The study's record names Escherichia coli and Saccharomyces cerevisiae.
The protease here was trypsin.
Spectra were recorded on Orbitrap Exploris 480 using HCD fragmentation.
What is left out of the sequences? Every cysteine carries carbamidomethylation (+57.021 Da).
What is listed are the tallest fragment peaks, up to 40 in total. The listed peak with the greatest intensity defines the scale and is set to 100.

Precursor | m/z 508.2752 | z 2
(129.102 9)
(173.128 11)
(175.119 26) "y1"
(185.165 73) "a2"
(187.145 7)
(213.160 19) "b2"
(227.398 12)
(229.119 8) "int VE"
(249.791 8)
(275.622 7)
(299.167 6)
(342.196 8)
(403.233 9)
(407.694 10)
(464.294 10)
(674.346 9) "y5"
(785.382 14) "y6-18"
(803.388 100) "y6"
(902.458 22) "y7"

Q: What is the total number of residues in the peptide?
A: It contains 8 residues.

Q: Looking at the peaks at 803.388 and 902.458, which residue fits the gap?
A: The match is valine (V): gap 99.070, residue mass 99.068.

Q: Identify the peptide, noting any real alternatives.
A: {"IVEEELQR": "confident"}

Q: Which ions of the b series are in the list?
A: b2.